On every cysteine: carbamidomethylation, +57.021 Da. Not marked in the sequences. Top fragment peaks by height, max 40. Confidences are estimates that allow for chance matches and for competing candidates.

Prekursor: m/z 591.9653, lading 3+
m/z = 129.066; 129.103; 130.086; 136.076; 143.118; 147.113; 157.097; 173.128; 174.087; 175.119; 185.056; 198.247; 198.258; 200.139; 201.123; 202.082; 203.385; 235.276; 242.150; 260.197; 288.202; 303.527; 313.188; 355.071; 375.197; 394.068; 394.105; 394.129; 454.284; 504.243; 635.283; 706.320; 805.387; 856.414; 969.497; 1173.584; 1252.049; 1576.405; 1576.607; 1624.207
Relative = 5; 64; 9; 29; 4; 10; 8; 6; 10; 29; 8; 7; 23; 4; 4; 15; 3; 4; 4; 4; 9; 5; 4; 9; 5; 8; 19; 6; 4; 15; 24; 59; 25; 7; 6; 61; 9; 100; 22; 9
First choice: NSSPSKPSALVAMEAER (confidence 99%)
Mods: none
Calculated mass: 1772.8727 Da
Error: +0.8 ppm
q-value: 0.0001
Marked peaks: 175.119 is y1, 375.197 is y3, 504.243 is y4, 635.283 is y5, 706.320 is y6, 805.387 is y7, 1173.584 is y11, 202.082 is b2, 856.414 is b9, 969.497 is b10, 185.056 is b2-NH3, 174.087 is a2, 313.188 is int(PSK)

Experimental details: The sample material stems from Schistosoma mansoni. Sample conditions: material: esophageal fragment; time: adult, 45 days after mouse infection. enzyme=trypsin.